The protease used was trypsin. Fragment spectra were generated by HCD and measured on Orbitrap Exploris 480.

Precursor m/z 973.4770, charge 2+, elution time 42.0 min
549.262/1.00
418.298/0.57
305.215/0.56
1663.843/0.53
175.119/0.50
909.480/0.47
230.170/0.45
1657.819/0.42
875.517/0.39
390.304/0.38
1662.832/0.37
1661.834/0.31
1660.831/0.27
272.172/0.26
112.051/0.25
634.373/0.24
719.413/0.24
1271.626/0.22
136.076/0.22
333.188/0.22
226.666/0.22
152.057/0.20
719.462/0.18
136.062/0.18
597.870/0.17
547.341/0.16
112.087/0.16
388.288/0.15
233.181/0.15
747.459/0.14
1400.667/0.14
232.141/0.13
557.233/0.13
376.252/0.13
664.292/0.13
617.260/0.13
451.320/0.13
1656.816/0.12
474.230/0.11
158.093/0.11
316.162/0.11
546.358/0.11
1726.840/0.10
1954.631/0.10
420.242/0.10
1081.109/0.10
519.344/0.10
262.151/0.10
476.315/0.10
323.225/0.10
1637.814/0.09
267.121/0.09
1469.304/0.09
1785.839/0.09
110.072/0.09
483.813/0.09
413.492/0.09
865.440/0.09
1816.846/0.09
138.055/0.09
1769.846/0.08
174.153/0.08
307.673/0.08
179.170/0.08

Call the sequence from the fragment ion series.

The precursor has m/z 973.4770 and charge 2+, which gives a neutral mass of 1944.939 Da.

We read the y series from the C-terminus, starting from water plus a proton (19.018):
y1 175.119: +156.101 = R
y2 232.141: +57.022 = G
y3 333.188: +101.047 = T
y5 549.262: +216.074 = maybe C + L/I, or D + T, or E + S; order not shown
y6 664.292: +115.030 = D
From the final y ion to the whole peptide (MH+): 1281.65 = a gap (residues unknown)

b series, read from the N-terminus, starting from a proton (1.007):
b1 418.298: +417.291 = L/I with the terminal +304.21
b2 547.341: +129.043 = E
b3 634.373: +87.032 = S
b4 747.459: +113.086 = L/I
b5 875.517: +128.058 = Q

b 875.517 plus y 664.292 differs from the neutral mass plus two protons by 407.14 = a gap (residues unknown)

That gives (+304.21)-LESLQ[407.14 Da]D[216.074 Da]TGR; these steps do not settle the rest. Mass does not tell L from I, so L stands for either.

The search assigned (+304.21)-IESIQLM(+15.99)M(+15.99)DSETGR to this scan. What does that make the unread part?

LM(+15.99)M(+15.99) accounts for the 407.14 gap (calc. 407.155).
SE accounts for the 216.074 gap (calc. 216.075).
The peptide's calculated mass is 1944.946 Da.

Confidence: high, 99%
Peak assignments:
175.119  y1
232.141  y2
333.188  y3
549.262  y5
664.292  y6
418.298  b1
547.341  b2
634.373  b3
747.459  b4
875.517  b5
158.093  y1-NH3
316.162  y3-NH3
390.304  a1
519.344  a2
719.462  a4
112.087  immonium R-NH3
305.215  tag ion